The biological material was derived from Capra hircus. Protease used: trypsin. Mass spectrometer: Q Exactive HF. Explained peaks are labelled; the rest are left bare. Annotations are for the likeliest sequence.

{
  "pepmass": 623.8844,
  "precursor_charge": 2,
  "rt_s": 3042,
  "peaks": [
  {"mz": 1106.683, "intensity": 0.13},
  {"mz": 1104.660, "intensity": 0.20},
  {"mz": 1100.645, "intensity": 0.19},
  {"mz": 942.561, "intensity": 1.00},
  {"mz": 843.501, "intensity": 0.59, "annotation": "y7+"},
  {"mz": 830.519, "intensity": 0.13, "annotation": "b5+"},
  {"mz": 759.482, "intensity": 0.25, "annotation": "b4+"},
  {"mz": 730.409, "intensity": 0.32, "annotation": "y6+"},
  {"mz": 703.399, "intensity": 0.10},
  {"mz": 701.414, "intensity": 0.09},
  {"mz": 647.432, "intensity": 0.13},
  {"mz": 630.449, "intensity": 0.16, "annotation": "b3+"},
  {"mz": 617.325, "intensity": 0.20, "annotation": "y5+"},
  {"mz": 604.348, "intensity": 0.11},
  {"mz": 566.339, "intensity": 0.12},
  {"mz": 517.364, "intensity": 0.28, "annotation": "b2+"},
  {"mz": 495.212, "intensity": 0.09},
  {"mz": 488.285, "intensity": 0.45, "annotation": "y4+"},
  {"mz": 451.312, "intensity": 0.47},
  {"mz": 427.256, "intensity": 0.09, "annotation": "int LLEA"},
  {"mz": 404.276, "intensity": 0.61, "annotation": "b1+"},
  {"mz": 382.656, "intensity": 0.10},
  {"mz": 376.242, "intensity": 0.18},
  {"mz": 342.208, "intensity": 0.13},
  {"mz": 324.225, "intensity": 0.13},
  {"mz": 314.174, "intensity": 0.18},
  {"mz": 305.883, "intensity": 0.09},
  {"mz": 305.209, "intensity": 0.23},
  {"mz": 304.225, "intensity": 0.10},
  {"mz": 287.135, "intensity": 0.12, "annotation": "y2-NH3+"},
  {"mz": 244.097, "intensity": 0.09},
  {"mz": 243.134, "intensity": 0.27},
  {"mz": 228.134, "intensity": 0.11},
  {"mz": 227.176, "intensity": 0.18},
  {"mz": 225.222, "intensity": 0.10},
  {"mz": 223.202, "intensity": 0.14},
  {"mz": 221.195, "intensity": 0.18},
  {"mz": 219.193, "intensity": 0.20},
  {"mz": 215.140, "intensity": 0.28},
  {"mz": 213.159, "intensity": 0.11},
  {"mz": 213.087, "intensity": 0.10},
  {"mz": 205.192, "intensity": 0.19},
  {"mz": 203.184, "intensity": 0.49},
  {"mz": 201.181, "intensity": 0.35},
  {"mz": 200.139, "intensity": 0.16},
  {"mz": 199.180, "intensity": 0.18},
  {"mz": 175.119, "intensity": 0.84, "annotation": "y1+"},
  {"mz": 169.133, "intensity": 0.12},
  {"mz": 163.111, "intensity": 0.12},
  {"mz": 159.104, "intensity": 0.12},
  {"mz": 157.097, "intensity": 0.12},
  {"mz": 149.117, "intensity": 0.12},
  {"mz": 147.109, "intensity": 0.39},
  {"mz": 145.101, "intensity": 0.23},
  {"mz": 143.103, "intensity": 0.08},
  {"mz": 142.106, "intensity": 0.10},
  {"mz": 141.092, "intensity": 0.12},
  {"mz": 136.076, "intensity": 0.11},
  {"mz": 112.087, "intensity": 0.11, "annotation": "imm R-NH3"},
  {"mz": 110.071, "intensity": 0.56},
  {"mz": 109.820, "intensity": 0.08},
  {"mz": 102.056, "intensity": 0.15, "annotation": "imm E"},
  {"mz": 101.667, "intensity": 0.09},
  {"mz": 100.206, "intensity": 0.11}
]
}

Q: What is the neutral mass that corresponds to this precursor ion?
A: 1245.754 Da, from (m/z − 1.00728) × 2.

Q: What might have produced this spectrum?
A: [iTRAQ8plex]-VLLEAIER
Confidence in the match: very high, 98%
Next best: none

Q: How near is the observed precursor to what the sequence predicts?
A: By calculation the m/z is 623.8872, which means an error of -4.6 ppm.

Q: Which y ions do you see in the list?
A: y1, y4, y5, y6 and y7.

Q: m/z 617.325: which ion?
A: The ion observed at m/z 617.325 is y5+. It represents the last 5 residues (EAIER), charge 1+.

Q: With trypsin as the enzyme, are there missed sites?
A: Count: 0.